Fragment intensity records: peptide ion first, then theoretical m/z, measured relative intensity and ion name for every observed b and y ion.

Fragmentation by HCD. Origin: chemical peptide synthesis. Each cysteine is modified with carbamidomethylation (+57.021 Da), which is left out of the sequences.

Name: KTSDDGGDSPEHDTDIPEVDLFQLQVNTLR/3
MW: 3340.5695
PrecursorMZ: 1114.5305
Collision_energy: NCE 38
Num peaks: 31
175.119 34 y1
230.150 8 b2
288.203 6 y2
317.182 7 b3
389.251 9 y3
432.209 15 b4
503.294 33 y4
547.236 20 b5
602.362 28 y5
613.750 11 b12++
661.279 5 b7
671.263 25 b13++
721.787 10 b14++
730.421 56 y6
776.306 31 b8
779.300 100 b15++
835.842 11 b16++
843.505 64 y7
863.338 16 b9
971.563 64 y8
1089.433 24 b11
1118.632 75 y9
1226.492 7 b12
1231.716 54 y10
1341.519 7 b13
1346.743 49 y11
1445.811 31 y12
1574.854 10 y13
1670.678 11 b16
1671.906 80 y14
1784.990 5 y15

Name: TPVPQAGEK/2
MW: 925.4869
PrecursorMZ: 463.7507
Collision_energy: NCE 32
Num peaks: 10
147.113 12 y1
199.108 27 b2
298.176 15 b3
315.166 14 y6++
404.214 10 y4
413.227 8 y8++
532.273 5 y5
629.325 100 y6
728.394 21 y7
825.446 6 y8

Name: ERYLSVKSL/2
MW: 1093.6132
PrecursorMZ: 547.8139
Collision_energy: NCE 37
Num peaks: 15
132.102 24 y1
219.134 43 y2
286.151 14 b2
325.169 1 b5++
347.229 15 y3
438.751 2 b7++
446.297 1 y4
449.214 10 b3
482.267 36 b8++
533.329 2 y5
562.298 17 b4
649.330 100 b5
748.399 88 b6
876.494 65 b7
963.526 2 b8

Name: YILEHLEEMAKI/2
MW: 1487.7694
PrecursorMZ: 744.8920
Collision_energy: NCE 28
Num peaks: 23
132.102 3 y1
260.197 46 y2
277.155 63 b2
331.234 16 y3
390.239 15 b3
462.274 10 y4
485.755 15 y8++
519.281 9 b4
550.276 5 y9++
591.317 12 y5
606.818 61 y10++
656.340 19 b5
663.360 13 y11++
720.360 18 y6
769.424 21 b6
833.444 24 y7
898.467 25 b7
970.503 42 y8
1027.510 54 b8
1099.545 40 y9
1158.550 52 b9
1212.629 60 y10
1229.587 100 b10

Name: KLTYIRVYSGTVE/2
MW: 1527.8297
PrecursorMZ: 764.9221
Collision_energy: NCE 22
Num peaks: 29
148.060 6 y1
242.186 11 b2
247.129 15 y2
343.234 4 b3
348.177 1 y3
405.198 4 y4
492.230 8 y5
506.297 3 b4
519.311 1 b8++
562.827 3 b9++
591.338 1 b10++
619.381 4 b5
641.861 33 b11++
655.293 3 y6
691.396 100 b12++
700.875 2 y12++
754.362 2 y7
775.482 3 b6
874.551 3 b7
910.463 5 y8
1023.547 3 y9
1037.614 7 b8
1124.646 2 b9
1181.668 1 b10
1186.610 4 y10
1282.715 5 b11
1287.658 14 y11
1381.784 1 b12
1400.742 8 y12

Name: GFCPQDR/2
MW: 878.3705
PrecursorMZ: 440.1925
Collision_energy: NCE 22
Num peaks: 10
175.119 2 y1
205.097 15 b2
258.132 2 y4++
290.146 2 y2
338.148 71 y5++
365.128 30 b3
411.682 2 y6++
418.204 2 y3
515.257 100 y4
675.288 45 y5

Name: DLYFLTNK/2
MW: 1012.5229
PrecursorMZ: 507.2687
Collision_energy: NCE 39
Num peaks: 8
147.113 31 y1
229.118 53 b2
261.156 94 y2
362.203 100 y3
392.182 6 b3
475.287 57 y4
622.356 52 y5
785.419 31 y6

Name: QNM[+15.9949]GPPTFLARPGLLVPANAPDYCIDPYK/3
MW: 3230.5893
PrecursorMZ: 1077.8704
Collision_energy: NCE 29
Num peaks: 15
243.109 41 b2
390.144 37 b3
447.166 31 b4
544.218 5 b5
742.319 10 b7
889.387 19 b8
1002.471 28 b9
1073.508 100 b10
1080.051 64 y19++
1115.570 42 y20++
1172.112 17 y21++
1229.609 9 b11
1344.696 39 y24++
1393.223 20 y25++
1421.734 9 y26++

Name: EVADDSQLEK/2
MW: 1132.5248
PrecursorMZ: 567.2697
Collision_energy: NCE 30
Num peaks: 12
147.113 34 y1
229.118 28 b2
276.155 15 y2
300.155 5 b3
389.239 14 y3
453.214 5 y8++
517.298 5 y4
604.330 27 y5
719.357 46 y6
834.384 61 y7
905.421 100 y8
987.427 6 b9

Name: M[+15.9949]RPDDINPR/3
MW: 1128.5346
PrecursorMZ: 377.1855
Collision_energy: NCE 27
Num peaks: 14
136.589 8 y2++
175.119 34 y1
193.611 2 y3++
272.172 65 y2
304.144 6 b2
316.129 12 b5++
386.215 69 y3
491.757 4 y8++
499.299 11 y4
516.224 9 b4
614.326 3 y5
631.250 100 b5
729.353 3 y6
744.334 10 b6

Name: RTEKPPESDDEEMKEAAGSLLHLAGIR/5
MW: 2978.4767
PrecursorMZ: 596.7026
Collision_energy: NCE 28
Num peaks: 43
175.119 15 y1
258.150 3 b4++
288.203 4 y2
306.677 31 b5++
333.706 79 y6++
345.224 24 y3
355.203 6 b6++
387.199 12 b3
390.248 10 y7++
416.262 84 y4
419.725 16 b7++
479.284 31 y14+++
490.306 6 y9++
515.294 43 b4
518.817 30 y10++
520.754 9 b9++
522.964 75 y15+++
529.346 100 y5
554.335 46 y11++
565.979 10 y16+++
578.267 43 b10++
589.854 79 y12++
601.268 46 b15+++
608.993 29 y17+++
612.346 4 b5
624.948 18 b16+++
642.789 31 b11++
648.627 7 b17+++
654.375 94 y13++
666.405 49 y6
696.644 15 b19+++
707.310 80 b12++
714.688 12 y20+++
718.423 22 y14++
734.339 26 b20+++
757.702 4 y21+++
772.034 18 b21+++
772.830 51 b13++
779.489 10 y7
790.053 16 y22+++
836.878 12 b14++
838.442 5 b7
1101.005 5 b20++